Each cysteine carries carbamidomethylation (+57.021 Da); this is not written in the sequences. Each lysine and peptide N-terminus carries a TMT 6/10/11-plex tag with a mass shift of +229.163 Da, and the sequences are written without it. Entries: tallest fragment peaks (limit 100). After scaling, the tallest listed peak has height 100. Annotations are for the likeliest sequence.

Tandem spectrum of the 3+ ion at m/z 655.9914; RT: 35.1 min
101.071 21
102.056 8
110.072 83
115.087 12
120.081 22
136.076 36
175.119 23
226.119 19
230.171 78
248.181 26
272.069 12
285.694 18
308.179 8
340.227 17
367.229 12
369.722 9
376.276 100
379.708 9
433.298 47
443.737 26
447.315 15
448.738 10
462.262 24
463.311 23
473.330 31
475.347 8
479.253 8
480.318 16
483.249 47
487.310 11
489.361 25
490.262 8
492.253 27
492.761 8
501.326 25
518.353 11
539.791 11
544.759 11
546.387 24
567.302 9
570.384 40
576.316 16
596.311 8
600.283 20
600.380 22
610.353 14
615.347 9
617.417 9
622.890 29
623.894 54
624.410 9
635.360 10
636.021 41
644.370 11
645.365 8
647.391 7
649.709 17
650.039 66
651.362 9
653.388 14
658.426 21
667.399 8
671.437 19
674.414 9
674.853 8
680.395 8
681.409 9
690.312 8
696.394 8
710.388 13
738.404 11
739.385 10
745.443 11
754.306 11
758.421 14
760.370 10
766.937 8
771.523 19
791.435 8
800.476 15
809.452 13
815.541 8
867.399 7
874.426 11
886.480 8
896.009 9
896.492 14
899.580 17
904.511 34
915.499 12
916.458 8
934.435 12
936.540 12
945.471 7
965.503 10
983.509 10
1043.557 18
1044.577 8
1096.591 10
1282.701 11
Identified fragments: y1 +R at 175.119, y6 at 754.306, y7 +L at 867.399, b3 +ASL at 501.326, b5 +PC at 758.421, b7 +AG at 886.480, y6-CH4SO at 690.312, y9-CH4SO at 945.471, a3 at 473.330, imm E at 102.056, tag ion at 230.171
Leading candidate: ASLPCAGAAALSM[Oxidation]ESER (prob. 90%)
Elemental formula: C77[13C]4H137N22[15N]O29S2 | Monoisotopic mass: 1964.9499 Da | Precursor mass error: +1.3 ppm | Share of listed intensity explained: 12% | Bond coverage: 6 of 16 | Taxon: Rattus norvegicus | Measured neutral mass: 1964.952 Da | Order taken from the database: A1-L3, P4-C5, A6-G7, S12-E16
Likely interfering peptide: HLAESESLLTSPPK/3 at m/z 656.38, with y1 at 376.276, b2 at 480.318, y3 at 570.384, b4 at 680.395, b7 at 983.509, b8 at 1096.591

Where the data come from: The sample originates from Rattus norvegicus. Digestion: trypsin. How were the spectra acquired? On Q Exactive HF, using HCD.